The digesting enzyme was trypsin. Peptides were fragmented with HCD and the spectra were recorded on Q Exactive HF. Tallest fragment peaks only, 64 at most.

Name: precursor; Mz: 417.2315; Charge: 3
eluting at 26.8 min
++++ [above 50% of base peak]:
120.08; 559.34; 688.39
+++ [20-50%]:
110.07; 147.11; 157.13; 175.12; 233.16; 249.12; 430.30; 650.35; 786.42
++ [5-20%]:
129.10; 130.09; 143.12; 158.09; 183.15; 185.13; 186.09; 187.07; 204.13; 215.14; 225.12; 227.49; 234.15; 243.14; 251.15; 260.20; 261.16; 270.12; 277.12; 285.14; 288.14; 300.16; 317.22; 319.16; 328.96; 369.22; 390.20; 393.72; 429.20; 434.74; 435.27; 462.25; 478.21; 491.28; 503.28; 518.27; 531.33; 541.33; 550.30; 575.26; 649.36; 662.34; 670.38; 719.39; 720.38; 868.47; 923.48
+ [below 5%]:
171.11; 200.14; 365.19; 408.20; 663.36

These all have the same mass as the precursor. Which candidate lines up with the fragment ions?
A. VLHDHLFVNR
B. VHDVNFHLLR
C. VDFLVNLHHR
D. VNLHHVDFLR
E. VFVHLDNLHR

Candidate D.

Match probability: 0.99
Marked peaks:
mz,ion
120.08,immonium F
786.42,y6+
175.12,y1+
110.07,immonium H
649.36,y5+
462.25,y7++
393.72,y6++
550.30,y4+
435.27,y3+
158.09,y1-NH3+
923.48,y7+
365.19,int(NLH)
Probably mixed in: AIFLADGK (2+, m/z 417.74): y1+ 147.11, b2+ 185.13, y2+ 204.13, y3+ 319.16, y4+ 390.20, y5+ 503.28, y6+ 650.35